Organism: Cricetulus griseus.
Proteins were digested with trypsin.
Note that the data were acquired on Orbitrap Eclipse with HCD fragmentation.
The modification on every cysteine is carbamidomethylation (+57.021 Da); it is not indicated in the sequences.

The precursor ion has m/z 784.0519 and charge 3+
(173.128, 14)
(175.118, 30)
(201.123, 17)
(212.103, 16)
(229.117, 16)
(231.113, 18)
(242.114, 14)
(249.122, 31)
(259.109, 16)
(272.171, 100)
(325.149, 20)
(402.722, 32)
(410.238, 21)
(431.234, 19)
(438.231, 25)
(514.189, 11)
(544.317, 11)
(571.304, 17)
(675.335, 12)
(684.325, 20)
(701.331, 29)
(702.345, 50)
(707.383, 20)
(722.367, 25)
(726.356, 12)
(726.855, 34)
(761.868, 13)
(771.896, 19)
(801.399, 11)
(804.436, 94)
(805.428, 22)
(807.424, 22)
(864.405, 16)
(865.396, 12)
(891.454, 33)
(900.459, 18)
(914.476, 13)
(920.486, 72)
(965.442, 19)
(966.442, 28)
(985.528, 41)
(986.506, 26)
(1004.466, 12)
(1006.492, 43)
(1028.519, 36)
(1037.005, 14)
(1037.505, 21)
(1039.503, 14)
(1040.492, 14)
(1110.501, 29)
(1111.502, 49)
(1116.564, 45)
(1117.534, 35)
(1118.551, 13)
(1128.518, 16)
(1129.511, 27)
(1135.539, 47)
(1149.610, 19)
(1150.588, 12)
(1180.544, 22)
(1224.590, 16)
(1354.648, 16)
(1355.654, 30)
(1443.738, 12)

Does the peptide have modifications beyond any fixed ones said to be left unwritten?
None to report.

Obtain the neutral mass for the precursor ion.
2349.134 Da, obtained as 3 × (m/z − 1.00728).

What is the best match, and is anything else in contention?
#1 DLSVKEELAMVEDSPYIQQR (prob. 0.99)

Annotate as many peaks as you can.
175.118 (y1), 201.123 (a2), 229.117 (b2), 402.722 (y6++), 431.234 (y3), 544.317 (y4), 707.383 (y5), 801.399 (b7), 804.436 (y6), 891.454 (y7), 914.476 (b8), 985.528 (b9), 1006.492 (y8), 1116.564 (b10), 1117.534 (y9-H2O), 1135.539 (y9)

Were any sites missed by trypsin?
No cut occurred after K5, so the count is 1.

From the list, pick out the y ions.
y1, y3, y4, y5, y6, y7, y8 and y9.